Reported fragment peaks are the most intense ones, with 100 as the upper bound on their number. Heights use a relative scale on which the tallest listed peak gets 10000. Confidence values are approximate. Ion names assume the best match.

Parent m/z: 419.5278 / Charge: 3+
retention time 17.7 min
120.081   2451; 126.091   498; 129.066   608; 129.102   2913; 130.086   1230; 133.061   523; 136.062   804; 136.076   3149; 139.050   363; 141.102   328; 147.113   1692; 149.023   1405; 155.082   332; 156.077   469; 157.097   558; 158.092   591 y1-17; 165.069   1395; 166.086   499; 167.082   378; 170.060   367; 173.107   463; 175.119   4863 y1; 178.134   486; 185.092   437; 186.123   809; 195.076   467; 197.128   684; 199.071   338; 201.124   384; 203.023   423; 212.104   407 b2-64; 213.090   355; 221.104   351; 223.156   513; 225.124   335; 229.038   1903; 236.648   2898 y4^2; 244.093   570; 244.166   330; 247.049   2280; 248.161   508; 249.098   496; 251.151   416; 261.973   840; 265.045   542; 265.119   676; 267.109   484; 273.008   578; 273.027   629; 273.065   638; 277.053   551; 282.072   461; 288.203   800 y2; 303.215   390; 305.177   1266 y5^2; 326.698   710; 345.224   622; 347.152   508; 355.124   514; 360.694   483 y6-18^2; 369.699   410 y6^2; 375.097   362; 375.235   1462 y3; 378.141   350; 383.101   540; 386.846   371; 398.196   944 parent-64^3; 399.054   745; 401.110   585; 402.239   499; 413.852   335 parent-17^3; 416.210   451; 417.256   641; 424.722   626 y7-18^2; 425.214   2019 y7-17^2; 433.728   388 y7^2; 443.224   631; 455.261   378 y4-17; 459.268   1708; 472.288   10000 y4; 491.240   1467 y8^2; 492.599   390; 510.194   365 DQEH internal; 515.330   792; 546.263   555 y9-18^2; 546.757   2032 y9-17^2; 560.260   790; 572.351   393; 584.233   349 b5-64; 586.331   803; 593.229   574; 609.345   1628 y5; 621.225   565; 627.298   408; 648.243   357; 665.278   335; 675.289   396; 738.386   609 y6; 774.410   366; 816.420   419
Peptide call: M(+15.99)QDQEHPSIR
Posterior probability: 99%
Modified residues: oxidation on M1
Calculated mass: 1255.5615 Da
Precursor mass error: +0.0 ppm
Share of listed intensity explained: 39%
Species: Homo sapiens
Precursor neutral mass: 1255.562 Da
Termini: one end was not made by the enzyme

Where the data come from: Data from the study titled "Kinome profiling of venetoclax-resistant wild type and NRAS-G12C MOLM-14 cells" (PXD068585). The sample material stems from Homo sapiens. Conditions of this sample: strain: MOLM-14; material: cells; genotype: NRAS G12C; extract: multiplexed kinase inhibitor bead enrichment. The protease here was trypsin. Spectra were acquired by HCD fragmentation; the instrument was Q Exactive HF.